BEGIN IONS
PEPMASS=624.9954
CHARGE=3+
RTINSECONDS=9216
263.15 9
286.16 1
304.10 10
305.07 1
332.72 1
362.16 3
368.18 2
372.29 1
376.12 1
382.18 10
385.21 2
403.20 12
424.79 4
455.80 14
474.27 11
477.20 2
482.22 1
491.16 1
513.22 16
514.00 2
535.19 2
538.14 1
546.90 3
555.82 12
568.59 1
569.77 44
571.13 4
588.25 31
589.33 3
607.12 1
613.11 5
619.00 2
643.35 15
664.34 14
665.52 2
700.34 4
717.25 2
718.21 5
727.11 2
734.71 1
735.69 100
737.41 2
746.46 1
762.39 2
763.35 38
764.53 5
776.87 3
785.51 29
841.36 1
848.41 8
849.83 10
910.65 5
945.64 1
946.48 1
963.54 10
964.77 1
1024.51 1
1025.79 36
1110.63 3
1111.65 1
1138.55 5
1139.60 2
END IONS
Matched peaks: 304.10: y2 | 382.18: b5²⁺ | 385.21: y3-H2O | 403.20: y3 | 424.79: y7²⁺ | 455.80: b6²⁺ | 474.27: y4 | 513.22: b7²⁺ | 535.19: b3 | 546.90: y9-H2O²⁺ | 555.82: y9²⁺ | 569.77: b8²⁺ | 588.25: y5 | 589.33: y5 isotope | 643.35: b9²⁺ | 664.34: b4 | 665.52: b4 isotope | 700.34: b10²⁺ | 735.69: b11²⁺ | 763.35: b5 | 764.53: b5 isotope | 785.51: b12²⁺ | 848.41: y7 | 849.83: b13²⁺ | 910.65: b6 | 963.54: y8 | 1110.63: y9 | 1111.65: y9 isotope | 1138.55: b8 | 1139.60: b8 isotope
Possible peptides:
- (tmt)-AAYEVFDLFNAVER (prob. 0.99)
Modifications: a TMT 6/10/11-plex tag on the N-terminus; Monoisotopic mass: 1871.9621 Da; Mass error: +1.2 ppm; Protein's organism: Paratrimastix pyriformis; Neutral mass: 1871.964 Da; Stretches of unproven order: A1-Y3

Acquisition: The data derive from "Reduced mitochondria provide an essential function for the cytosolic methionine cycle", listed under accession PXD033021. The sample was prepared from Paratrimastix pyriformis. Differential centrifugation fractions (9 pellets plus cytosol); SP3 trypsin digestion; TMT10plex labelling; pooled and high-pH reversed-phase fractionated into 8 fractions; nanoLC on 50 cm EASY-Spray column, Orbitrap Fusion SPS-MS3. Sample details: material: cells; tmt channels: differential centrifugation subcellular fractions (LOPIT). Enzyme: trypsin. Acquisition details: instrument Orbitrap Fusion, fragmentation CID. Fragment masses are of low resolution, good to about 0.5 m/z.